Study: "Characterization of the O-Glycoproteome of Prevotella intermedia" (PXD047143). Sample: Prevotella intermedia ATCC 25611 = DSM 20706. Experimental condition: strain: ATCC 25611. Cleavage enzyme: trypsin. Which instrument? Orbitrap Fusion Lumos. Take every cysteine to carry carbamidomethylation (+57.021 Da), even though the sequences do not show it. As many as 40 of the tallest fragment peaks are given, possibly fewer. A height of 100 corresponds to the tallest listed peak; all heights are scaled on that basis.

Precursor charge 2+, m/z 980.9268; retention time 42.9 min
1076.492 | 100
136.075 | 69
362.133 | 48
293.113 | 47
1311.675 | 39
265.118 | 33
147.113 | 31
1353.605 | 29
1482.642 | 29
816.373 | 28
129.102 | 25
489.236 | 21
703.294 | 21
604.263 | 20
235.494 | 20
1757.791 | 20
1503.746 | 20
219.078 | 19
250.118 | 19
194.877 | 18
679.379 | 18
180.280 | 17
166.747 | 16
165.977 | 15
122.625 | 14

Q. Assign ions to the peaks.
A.
  147.113 y1 +K
  703.294 y5
  816.373 y6 +L
  1076.492 y8 +PY
  1353.605 y10 +YN
  1482.642 y11 +E
  293.113 b2 +YE
  129.102 y1-H2O
  362.133 b3-H2O
  265.118 a2
  489.236 PYLD internal
  604.263 PYLDD internal
  136.075 imm Y

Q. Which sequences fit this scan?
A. YESVEYNPYLDDYYK
ID confidence: confident, 99%

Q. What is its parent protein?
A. Deoxynucleoside kinase (CTM46_10865, A0A2D3LNC2), residues 30 to 44 (not unique: other genes encoding it, 2).